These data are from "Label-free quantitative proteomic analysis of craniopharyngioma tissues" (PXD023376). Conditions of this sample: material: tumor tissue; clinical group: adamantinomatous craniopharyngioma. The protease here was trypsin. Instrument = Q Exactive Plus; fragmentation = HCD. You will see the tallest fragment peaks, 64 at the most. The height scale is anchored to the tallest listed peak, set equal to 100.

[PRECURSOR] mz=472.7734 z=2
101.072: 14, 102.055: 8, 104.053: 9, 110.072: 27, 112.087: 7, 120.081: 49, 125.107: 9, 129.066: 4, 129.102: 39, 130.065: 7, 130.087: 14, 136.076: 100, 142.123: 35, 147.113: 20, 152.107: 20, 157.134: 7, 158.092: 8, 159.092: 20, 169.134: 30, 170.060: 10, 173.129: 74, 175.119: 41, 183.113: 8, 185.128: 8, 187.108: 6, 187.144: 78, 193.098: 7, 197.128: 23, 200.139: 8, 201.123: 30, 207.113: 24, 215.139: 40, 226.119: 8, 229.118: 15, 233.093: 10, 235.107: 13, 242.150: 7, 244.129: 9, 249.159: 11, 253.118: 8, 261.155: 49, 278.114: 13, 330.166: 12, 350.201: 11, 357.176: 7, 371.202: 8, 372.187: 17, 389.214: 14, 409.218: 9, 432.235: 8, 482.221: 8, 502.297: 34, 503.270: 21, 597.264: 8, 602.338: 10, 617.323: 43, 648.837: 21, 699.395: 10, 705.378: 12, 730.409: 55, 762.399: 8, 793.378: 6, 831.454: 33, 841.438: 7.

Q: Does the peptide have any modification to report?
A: Modifications to report: none.

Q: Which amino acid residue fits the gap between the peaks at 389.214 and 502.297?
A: The gap is 113.083, which matches leucine or isoleucine (L/I), residue mass 113.084.

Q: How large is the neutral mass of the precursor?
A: It is 943.532 Da, since (m/z − 1.00728) × 2 gives that value.

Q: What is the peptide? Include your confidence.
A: LTLDIQNK - confident

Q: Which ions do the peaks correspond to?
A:
101.072 → immonium Q
129.102 → y1-H2O
130.087 → y1-NH3
147.113 → y1
187.144 → a2
197.128 → b2-H2O
215.139 → b2
244.129 → y2-NH3
261.155 → y2
330.166 → int TLD
357.176 → int DIQ
371.202 → y3-H2O
372.187 → y3-NH3
389.214 → y3
502.297 → y4
617.323 → y5
730.409 → y6
831.454 → y7

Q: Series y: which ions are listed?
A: y1, y2, y3, y4, y5, y6 and y7.

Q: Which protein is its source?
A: Apolipoprotein B-100 (APOB, P04114), residues 1092 to 1099.

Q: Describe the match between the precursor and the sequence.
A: Error -1.7 ppm vs. calculated m/z 472.7742.